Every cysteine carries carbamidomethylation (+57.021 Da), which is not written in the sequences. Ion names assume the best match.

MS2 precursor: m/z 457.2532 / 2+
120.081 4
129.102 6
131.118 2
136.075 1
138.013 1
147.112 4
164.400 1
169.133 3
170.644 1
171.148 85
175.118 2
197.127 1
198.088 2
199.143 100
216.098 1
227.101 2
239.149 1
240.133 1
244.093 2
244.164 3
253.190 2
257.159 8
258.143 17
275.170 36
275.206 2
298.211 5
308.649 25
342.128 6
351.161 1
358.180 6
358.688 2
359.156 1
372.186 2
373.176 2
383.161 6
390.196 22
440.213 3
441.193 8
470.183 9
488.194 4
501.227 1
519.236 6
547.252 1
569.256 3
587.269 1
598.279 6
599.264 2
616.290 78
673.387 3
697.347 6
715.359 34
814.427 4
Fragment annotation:
mz,ion
147.112,y1+
715.359,y5+
358.180,y5++
814.427,y6+
199.143,b2+
129.102,y1-H2O+
697.347,y5-H2O+
171.148,a2+
569.256,internal YEYL
136.075,imm Y
Plausible peptides:
  VVYEYLK - 70%

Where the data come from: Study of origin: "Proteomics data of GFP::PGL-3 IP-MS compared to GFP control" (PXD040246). The material is from Caenorhabditis elegans. Protein cleavage by trypsin. Precursors were fragmented using HCD; instrument: Orbitrap Exploris 480.